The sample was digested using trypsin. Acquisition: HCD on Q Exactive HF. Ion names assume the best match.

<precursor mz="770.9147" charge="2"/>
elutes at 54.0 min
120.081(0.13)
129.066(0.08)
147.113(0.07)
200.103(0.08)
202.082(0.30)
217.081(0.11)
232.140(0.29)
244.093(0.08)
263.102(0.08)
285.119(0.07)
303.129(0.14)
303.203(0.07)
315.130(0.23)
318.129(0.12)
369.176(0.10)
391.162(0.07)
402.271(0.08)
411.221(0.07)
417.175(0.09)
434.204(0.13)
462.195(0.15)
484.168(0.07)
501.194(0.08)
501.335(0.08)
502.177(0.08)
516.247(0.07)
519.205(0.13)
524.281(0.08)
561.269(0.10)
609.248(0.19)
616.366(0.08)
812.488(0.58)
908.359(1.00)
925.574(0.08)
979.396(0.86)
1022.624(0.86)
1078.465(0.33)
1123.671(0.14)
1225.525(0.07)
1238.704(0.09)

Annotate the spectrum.
y1 +K 147.113, y3 +GV 303.203, y4 +V 402.271, y5 +V 501.335, y6 +D 616.366, y8 +PV 812.488, y9 +L 925.574, y10 +P 1022.624, y11 +T 1123.671, y12 +D 1238.704, b2 +SN 202.082, b3 +T 303.129, b5 +DT 519.205, b3-H2O 285.119, b5-H2O 501.194, b5-NH3 502.177, internal-TDT 318.129, internal-PVDV 411.221

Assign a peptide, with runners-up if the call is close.
SNTDTPLPVDVVGVK
Confidence: 99%

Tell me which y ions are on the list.
y1, y3, y4, y5, y6, y8, y9, y10, y11 and y12.